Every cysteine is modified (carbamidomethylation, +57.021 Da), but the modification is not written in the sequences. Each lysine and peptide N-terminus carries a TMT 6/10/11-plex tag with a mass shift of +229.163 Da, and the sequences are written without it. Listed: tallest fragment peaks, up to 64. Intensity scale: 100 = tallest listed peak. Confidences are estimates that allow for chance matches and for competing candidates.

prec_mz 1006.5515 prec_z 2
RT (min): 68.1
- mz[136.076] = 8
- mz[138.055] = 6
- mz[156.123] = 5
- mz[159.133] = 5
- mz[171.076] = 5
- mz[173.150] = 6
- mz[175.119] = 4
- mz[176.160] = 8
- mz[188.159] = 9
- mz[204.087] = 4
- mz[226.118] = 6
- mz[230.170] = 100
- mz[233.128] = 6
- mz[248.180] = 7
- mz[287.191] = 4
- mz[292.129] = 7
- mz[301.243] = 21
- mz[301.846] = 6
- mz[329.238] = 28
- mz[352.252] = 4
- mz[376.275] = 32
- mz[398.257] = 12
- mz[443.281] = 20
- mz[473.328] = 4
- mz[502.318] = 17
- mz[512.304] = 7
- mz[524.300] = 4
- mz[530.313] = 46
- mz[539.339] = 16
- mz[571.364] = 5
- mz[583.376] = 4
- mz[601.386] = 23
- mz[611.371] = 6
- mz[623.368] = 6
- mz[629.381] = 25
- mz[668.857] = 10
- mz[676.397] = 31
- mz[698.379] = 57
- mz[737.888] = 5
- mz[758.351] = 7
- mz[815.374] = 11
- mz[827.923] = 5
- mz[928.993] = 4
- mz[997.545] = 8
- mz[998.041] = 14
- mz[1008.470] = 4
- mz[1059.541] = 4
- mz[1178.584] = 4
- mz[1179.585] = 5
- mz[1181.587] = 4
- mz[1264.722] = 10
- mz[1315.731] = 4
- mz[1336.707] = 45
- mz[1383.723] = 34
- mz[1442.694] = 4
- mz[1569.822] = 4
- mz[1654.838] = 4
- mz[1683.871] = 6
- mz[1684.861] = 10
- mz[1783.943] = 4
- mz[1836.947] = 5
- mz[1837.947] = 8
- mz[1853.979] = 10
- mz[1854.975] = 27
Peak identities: 136.076 -> Imm-Y; 230.170 -> tag ion; 301.243 -> a1+; 329.238 -> b1+; 376.275 -> y1+; 443.281 -> b2+; 502.318 -> a3+; 512.304 -> b3-H2O+; 530.313 -> b3+; 539.339 -> y2+; 601.386 -> a4+; 611.371 -> b4-H2O+; 629.381 -> b4+; 676.397 -> y3+; 997.545 -> precursor-H2O++; 998.041 -> precursor-NH3++; 1059.541 -> y6+; 1336.707 -> b10+; 1383.723 -> y9+; 1569.822 -> y11+; 1683.871 -> y12+; 1684.861 -> y12+ 13C
Sequences that fit: {"VNSVPNIVFDHYK plus a sodium ion in place of a proton (+21.982 Da), site not determined": "probable"}
Source protein: Hemocyanin type 1 (A0A7R6RYX0)
Residues: 3180-3192

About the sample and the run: Sample origin: Haliotis discus hannai. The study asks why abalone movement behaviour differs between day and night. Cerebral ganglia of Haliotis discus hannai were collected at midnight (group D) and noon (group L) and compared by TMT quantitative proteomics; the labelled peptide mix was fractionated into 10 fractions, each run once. Recorded for this sample: run type: fraction series; material: cerebral ganglion; time of day: 00:00 (group D) and 12:00 (group L) mixed in TMT set. Cleaved with trypsin. Mass spectrometer: LTQ FT. Fragmentation method: HCD.